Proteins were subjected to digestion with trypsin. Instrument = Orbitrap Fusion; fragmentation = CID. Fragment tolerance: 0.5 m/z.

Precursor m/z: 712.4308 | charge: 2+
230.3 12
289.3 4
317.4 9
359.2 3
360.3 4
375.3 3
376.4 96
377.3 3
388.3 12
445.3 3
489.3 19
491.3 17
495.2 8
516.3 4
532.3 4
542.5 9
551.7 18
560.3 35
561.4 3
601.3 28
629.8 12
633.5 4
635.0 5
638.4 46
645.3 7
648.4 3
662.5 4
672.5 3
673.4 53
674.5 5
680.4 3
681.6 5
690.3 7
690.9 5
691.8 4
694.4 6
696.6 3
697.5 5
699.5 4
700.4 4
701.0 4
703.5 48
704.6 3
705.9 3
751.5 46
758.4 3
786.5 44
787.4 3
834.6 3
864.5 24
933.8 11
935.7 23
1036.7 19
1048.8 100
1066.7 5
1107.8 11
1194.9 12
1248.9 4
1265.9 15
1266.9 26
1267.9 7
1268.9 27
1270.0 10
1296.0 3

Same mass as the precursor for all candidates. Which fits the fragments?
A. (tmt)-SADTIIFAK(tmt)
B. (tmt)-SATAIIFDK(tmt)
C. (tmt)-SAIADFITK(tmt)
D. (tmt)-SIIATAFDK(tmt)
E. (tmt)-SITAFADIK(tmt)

Select B ((tmt)-SATAIIFDK(tmt)).

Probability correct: 0.99
Matched peaks: 289.3 is a1 | 317.4 is b1 | 359.2 is y1-17 | 360.3 is a2 | 376.4 is y1 | 377.3 is y1 isotope | 388.3 is b2 | 489.3 is b3 | 491.3 is y2 | 532.3 is a4 | 560.3 is b4 | 561.4 is b4 isotope | 638.4 is y3 | 673.4 is b5 | 674.5 is b5 isotope | 703.5 is precursor-18^2 | 751.5 is y4 | 786.5 is b6 | 787.4 is b6 isotope | 864.5 is y5 | 933.8 is b7 | 935.7 is y6 | 1036.7 is y7 | 1048.8 is b8 | 1107.8 is y8